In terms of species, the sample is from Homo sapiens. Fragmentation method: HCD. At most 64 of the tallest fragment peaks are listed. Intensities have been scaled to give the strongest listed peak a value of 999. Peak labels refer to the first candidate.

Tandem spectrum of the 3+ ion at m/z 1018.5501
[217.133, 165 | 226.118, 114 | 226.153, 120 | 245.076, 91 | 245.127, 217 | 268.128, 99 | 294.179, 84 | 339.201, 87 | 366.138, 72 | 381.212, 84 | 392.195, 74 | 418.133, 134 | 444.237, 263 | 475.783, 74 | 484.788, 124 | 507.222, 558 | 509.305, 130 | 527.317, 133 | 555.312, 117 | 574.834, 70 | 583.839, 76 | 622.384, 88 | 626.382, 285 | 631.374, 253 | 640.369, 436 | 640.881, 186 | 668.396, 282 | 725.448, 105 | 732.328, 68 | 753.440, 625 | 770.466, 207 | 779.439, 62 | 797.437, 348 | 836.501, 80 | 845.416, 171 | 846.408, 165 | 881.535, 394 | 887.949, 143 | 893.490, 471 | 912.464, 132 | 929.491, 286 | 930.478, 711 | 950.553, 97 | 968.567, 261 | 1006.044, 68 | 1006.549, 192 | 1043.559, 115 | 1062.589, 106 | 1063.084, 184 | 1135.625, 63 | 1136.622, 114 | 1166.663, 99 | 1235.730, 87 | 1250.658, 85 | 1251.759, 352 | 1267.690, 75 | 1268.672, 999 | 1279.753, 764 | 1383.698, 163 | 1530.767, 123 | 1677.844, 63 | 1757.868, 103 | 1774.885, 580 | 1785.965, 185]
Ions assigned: {"930.48": "y(8)+", "1043.56": "y(9)+ +I", "1268.67": "y(11)+ +PQ", "1383.70": "y(12)+ +D", "1530.77": "y(13)+ +F", "1677.84": "y(14)+ +F", "1774.89": "y(15)+ +P", "887.95": "y(15)++", "444.24": "b(4)+", "753.44": "b(7)+ +PVL", "881.54": "b(8)+ +K", "968.57": "b(9)+ +S", "484.79": "b(9)++", "1166.66": "b(11)+ +PT", "583.84": "b(11)++", "1279.75": "b(12)+ +I", "1785.97": "b(16)+", "893.49": "b(16)++", "1006.04": "b(18)++ +PQ", "1062.59": "b(19)++ +I", "245.08": "y(2)-H2O+", "912.46": "y(8)-H2O+", "1250.66": "y(11)-H2O+", "1757.87": "y(15)-NH3+", "950.55": "b(9)-H2O+", "475.78": "b(9)-H2O++", "574.83": "b(11)-H2O++", "631.37": "b(12)-H2O++", "725.45": "a(7)+", "1251.76": "a(12)+", "217.13": "int PF-CO", "226.12": "int PQ", "226.15": "int PK", "245.13": "int PF", "339.20": "int PQI", "392.20": "int PFF", "507.22": "int PFFD", "555.31": "int PKLTD", "668.40": "int PKLTDL", "1063.08": "b(19)++ M+1"}
Best candidate: GRVMPVLKSPTIPFFDPQIPKLTDLEN(deam) - very strong
Elemental formula: C141H225N33O40S; Theoretical neutral mass: 3052.6307 Da; Explained intensity: 72%; From protein: Beta-casein (CSN2, P05814); Position in protein: 112-138; Taxon: Homo sapiens; Neutral mass: 3052.628 Da; Stretches of unproven order: G1-M4, P5-L7, P10-T11, P17-Q18, P20-N27